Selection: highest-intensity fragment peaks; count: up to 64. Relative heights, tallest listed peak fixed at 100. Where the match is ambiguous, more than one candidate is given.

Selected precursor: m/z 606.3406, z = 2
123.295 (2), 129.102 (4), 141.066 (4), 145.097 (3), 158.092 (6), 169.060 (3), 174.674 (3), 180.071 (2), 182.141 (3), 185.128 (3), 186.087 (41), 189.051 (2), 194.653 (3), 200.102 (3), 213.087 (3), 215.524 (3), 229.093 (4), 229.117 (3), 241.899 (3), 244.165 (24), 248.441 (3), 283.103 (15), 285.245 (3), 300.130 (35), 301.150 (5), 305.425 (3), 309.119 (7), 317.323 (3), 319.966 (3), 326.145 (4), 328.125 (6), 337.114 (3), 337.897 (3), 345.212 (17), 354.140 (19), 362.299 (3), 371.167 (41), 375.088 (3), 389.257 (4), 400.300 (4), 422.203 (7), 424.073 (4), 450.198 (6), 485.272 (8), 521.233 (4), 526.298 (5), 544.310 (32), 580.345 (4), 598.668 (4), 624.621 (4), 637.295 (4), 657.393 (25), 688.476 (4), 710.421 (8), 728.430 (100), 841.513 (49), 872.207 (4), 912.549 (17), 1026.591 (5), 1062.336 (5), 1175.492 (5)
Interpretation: ANNAIAIAQTPK
ID confidence: confident
Lower-ranked matches: none
PTMs: none; Molecular formula: C52H90N16O17; Precursor error: -0.3 ppm; Intensity explained: 76%; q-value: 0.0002; Source protein: 2,3-bisphosphoglycerate-independent phosphoglycerate mutase (gpmI, A0A2K8UH11); Measured neutral mass: 1210.667 Da; Stretches of unproven order: A1-N2, A8-Q9, P11-K12
Assigned peaks: y(1)-18 = 129.10 | a(2) = 158.09 | b(2)-17 = 169.06 | internal AI = 185.13 | b(2) = 186.09 | internal AQ = 200.10 | internal NN = 229.09 | y(2) = 244.17 | b(3)-17 = 283.10 | b(3) = 300.13 | internal AQT = 301.15 | y(3) = 345.21 | b(4)-17 = 354.14 | b(4) = 371.17 | y(5)-18 = 526.30 | y(5) = 544.31 | y(6) = 657.39 | y(7)-18 = 710.42 | y(7) = 728.43 | y(8) = 841.51 | y(9) = 912.55 | y(10) = 1026.59

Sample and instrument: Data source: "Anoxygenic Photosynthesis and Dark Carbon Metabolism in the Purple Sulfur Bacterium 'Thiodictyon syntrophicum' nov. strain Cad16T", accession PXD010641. The sample is from Candidatus Thiodictyon syntrophicum str. Cad16. Proteins were subjected to digestion with trypsin. Spectra were recorded on Q Exactive using HCD fragmentation.